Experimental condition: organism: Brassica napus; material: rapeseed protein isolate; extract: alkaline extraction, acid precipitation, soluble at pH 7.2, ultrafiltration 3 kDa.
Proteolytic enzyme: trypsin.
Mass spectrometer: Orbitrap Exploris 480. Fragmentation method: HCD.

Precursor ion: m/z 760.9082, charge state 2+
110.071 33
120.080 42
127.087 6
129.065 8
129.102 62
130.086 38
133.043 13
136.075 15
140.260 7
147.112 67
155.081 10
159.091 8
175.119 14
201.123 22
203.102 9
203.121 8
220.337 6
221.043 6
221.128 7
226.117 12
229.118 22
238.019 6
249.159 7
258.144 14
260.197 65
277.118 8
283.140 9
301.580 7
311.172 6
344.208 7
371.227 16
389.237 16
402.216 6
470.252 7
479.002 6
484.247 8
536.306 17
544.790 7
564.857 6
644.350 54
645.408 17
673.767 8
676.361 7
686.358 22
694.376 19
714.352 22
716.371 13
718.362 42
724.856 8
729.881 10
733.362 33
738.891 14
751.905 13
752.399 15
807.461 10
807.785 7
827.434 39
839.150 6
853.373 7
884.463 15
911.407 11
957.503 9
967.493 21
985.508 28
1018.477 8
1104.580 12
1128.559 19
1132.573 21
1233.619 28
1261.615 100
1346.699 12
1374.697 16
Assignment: TRDNNLLGTFELK
Confidence: 0.99
PTMs: none
Calculated mass: 1519.7995 Da
Bonds covered: 7 of 12
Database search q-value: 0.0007
Neutral mass: 1519.802 Da
Order taken from the database: T1-L6
Peak assignments: 147.11 -> y1, 260.20 -> y2, 389.24 -> y3, 536.31 -> y4, 694.38 -> y6, 807.46 -> y7, 714.35 -> b6, 827.43 -> b7, 884.46 -> b8, 985.51 -> b9, 1132.57 -> b10, 1261.62 -> b11, 1374.70 -> b12, 129.10 -> y1-18, 130.09 -> y1-17, 371.23 -> y3-18, 676.36 -> y6-18, 967.49 -> b9-18, 484.25 -> b9-18^2+, 686.36 -> a6, 1104.58 -> a10, 1233.62 -> a11, 1346.70 -> a12, 751.91 -> parent-18^2+, 752.40 -> parent-17^2+, 277.12 -> int FE, 120.08 -> Imm-F